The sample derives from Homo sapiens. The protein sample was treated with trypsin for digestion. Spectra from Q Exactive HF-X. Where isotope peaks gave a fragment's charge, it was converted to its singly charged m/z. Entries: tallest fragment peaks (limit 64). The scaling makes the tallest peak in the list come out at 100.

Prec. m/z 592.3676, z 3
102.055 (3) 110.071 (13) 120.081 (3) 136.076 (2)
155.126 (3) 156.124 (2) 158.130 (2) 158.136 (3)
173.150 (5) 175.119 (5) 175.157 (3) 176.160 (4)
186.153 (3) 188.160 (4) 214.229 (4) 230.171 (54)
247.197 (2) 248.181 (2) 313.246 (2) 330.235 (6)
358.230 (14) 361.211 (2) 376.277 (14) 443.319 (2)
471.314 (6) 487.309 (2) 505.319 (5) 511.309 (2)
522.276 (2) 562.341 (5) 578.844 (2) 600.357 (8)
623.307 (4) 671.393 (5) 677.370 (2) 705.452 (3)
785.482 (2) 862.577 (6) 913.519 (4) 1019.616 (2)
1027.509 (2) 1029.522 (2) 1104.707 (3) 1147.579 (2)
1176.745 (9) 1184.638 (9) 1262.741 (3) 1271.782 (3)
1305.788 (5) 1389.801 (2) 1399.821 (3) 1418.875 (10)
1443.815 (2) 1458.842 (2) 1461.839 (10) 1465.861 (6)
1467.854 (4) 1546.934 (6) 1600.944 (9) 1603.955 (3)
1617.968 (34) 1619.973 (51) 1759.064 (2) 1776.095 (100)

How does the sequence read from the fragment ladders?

Precursor m/z 592.3676 at 3+ works out to 1774.081 Da neutral mass.

Reading from the C-terminal end, the y series starts at water plus a proton (19.018):
y1 376.277: +357.259 = K(+229.16)
y2 505.319: +129.042 = E
y3 862.577: +357.258 = K(+229.16)
y5 1104.707: +242.130 = a gap that may be E + L/I (this step gives no order)
From the last y ion up to MH+: 670.38 = an unresolved gap

For the b series, read from the N-terminus and start from a proton (1.007):
b1 358.230: +357.223 = Q with the terminal +229.16
b2 471.314: +113.084 = L/I
b3 600.357: +129.043 = E
b4 671.393: +71.036 = A
b6 913.519: +242.126 = a gap that may be E + L/I (this step gives no order)
b8 1399.821: +486.302 = a gap that may be E + K(+229.16) (this step gives no order)
The whole peptide (MH+ - H2O) lies 357.26 above the last b ion, matching K(+229.16)

Combined: [TMT6plex]-QLEA{242.126}K[TMT6plex]EK[TMT6plex]. These steps give only the mass of each gap. L is written for L/I.

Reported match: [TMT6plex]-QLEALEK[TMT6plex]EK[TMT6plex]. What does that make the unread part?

Gap 242.126 -> LE (242.127)
The whole peptide comes to 1774.081 Da, against 1774.081 measured.

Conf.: 0.99
Ion assignments: 102.055 -> imm E; 230.171 -> tag ion; 330.235 -> a1; 358.230 -> b1; 376.277 -> y1; 443.319 -> a2; 471.314 -> b2; 487.309 -> y2-H2O; 505.319 -> y2; 600.357 -> b3; 671.393 -> b4; 862.577 -> y3; 913.519 -> b6; 1104.707 -> y5; 1399.821 -> b8